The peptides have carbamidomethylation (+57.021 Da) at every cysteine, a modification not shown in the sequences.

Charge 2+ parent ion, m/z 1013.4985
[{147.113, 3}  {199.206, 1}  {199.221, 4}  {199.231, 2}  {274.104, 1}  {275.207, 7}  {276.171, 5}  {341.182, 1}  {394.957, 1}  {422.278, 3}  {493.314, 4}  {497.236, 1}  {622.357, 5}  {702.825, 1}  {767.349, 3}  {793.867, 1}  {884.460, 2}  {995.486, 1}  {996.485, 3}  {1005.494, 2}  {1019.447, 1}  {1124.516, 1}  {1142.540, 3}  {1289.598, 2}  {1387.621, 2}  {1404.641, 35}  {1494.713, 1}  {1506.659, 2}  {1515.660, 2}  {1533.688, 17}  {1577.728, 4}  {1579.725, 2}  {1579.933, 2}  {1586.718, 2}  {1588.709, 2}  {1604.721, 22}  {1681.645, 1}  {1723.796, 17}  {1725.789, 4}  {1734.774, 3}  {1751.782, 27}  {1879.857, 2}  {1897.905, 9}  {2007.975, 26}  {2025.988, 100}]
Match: ESGLQVNREEFDEAFKK
Confidence: 0.99
Other possibilities: nothing close
PTMs: none | Molecular formula: C88H136N24O31 | Monoisotopic mass: 2024.9803 Da | Intensity explained: 80% | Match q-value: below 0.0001 | Observed mass: 2024.982 Da | Order not shown by the fragments: E1-G3, L4-R8
Peaks accounted for:
[{147.113, 3}(y1)  {199.206, 1}(unknown)  {199.221, 4}(unknown)  {199.231, 2}(unknown)  {274.104, 1}(b3)  {275.207, 7}(y2)  {276.171, 5}(int(FK))  {341.182, 1}(unknown)  {394.957, 1}(unknown)  {422.278, 3}(y3)  {493.314, 4}(y4)  {497.236, 1}(b5-H2O)  {622.357, 5}(y5)  {702.825, 1}(b12²⁺)  {767.349, 3}(b13²⁺)  {793.867, 1}(b14-H2O²⁺)  {884.460, 2}(b8)  {995.486, 1}(b9-H2O)  {996.485, 3}(b9-NH3)  {1005.494, 2}(unknown)  {1019.447, 1}(unknown)  {1124.516, 1}(unknown)  {1142.540, 3}(b10)  {1289.598, 2}(b11)  {1387.621, 2}(b12-NH3)  {1404.641, 35}(b12)  {1494.713, 1}(y12-NH3)  {1506.659, 2}(unknown)  {1515.660, 2}(b13-H2O)  {1533.688, 17}(b13)  {1577.728, 4}(unknown)  {1579.725, 2}(unknown)  {1579.933, 2}(unknown)  {1586.718, 2}(b14-H2O)  {1588.709, 2}(unknown)  {1604.721, 22}(b14)  {1681.645, 1}(unknown)  {1723.796, 17}(a15)  {1725.789, 4}(unknown)  {1734.774, 3}(b15-NH3)  {1751.782, 27}(b15)  {1879.857, 2}(unknown)  {1897.905, 9}(unknown)  {2007.975, 26}(unknown)  {2025.988, 100}(p)]

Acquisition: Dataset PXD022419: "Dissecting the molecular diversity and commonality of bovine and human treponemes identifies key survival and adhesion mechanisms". Recorded for this sample: organism: Treponema phagedenis; material: cell pellet. The proteins had been digested by trypsin. These spectra were measured on Q Exactive.